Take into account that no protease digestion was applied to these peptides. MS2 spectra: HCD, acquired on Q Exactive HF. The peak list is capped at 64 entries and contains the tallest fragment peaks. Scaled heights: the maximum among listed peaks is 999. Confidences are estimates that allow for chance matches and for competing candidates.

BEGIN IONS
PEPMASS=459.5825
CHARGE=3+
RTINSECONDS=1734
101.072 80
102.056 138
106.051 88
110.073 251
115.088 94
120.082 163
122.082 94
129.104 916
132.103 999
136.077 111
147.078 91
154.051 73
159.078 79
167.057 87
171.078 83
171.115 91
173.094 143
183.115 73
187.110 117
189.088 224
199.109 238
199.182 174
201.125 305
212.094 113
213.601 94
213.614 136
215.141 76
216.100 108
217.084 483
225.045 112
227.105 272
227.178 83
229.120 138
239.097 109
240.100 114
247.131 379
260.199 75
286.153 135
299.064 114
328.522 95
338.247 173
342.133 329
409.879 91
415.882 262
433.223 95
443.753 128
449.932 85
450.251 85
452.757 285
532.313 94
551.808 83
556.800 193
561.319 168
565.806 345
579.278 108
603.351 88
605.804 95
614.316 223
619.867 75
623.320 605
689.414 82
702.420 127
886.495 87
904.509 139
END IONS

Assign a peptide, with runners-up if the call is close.
- REFKKNTPEDL: 0.99

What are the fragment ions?
102.056: Imm-E, 120.082: Imm-F, 132.103: y1, 229.120: y2-H2O, 247.131: y2, 286.153: b2, 342.133: int(PED), 433.223: b3, 443.753: b7-H2O^2, 452.757: b7^2, 556.800: b9-H2O^2, 561.319: b4, 565.806: b9^2, 614.316: b10-H2O^2, 623.320: b10^2, 689.414: b5, 886.495: b7-H2O, 904.509: b7

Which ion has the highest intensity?
m/z 132.103, ion y1, the last residue (L), charge 1+.

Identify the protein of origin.
Homeobox protein cut-like 1 (CUX1, P39880), residues 39 to 49.

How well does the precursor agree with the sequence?
With a calculated m/z of 459.5771, the error comes to +11.7 ppm.

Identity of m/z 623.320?
The ion observed at m/z 623.320 is b10^2. It represents the first 10 residues (REFKKNTPED), charge 2+.